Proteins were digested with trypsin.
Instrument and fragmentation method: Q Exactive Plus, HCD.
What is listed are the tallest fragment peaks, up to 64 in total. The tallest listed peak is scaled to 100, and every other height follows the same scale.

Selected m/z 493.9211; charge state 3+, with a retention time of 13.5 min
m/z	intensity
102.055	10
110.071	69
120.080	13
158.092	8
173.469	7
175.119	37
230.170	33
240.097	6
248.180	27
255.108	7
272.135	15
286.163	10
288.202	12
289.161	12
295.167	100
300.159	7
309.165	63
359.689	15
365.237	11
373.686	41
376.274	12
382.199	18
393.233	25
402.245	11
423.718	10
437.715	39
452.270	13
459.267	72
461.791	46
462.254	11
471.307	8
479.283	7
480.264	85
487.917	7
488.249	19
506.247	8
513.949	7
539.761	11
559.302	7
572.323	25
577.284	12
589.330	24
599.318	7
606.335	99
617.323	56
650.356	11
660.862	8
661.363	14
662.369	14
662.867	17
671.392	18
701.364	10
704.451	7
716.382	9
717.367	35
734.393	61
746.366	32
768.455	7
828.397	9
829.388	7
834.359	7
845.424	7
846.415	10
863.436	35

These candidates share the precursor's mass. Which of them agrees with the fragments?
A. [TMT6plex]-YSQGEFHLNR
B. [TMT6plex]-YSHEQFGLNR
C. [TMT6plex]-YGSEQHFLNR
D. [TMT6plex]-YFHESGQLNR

It is B, [TMT6plex]-YSHEQFGLNR. The b and y ions that match come to 6 for A, 15 for B, 5 for C and 5 for D.

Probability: 0.99
Explained peaks:
102.06 → E immonium
110.07 → H immonium
120.08 → F immonium
158.09 → y1-NH3
175.12 → y1
230.17 → intact tag
272.14 → y2-NH3
289.16 → y2
300.16 → b3-H2O++
309.17 → b3++
365.24 → a1
373.69 → b4++
393.23 → b1
402.25 → y3
437.72 → b5++
452.27 → a2
459.27 → y4
462.25 → b2-H2O
480.26 → b2
487.92 → prec-H2O+++
488.25 → prec-NH3+++
539.76 → b7++
589.33 → a3
599.32 → b3-H2O
606.34 → y5
617.32 → b3
717.37 → y6-NH3
734.39 → y6
746.37 → b4
845.42 → y7-H2O
846.42 → y7-NH3
863.44 → y7